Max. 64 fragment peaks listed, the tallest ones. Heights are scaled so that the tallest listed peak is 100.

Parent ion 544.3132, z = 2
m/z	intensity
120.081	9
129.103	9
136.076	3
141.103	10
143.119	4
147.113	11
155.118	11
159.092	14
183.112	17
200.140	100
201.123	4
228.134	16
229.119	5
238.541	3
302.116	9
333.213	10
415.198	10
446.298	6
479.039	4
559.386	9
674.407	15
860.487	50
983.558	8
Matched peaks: 129.103 is y1-H2O; 147.113 is y1; 159.092 is W immonium; 183.112 is LS-H2O internal; 200.140 is a2; 201.123 is LS internal; 228.134 is b2; 229.119 is DL internal; 302.116 is WD internal; 333.213 is y3; 415.198 is IWD internal; 446.298 is y4; 559.386 is y5; 674.407 is y6; 860.487 is y7
Plausible peptides:
#1 NIWDLLSVK (0.99)
Mods: none
Elemental formula: C51H82N12O14
Monoisotopic mass: 1086.6073 Da
Precursor error: +4.1 ppm
Bond coverage: 6 of 8
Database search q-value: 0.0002
Order not fixed by the main ion series: N1-I2, S7-V8

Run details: Digestion was done with trypsin. Acquired with HCD fragmentation.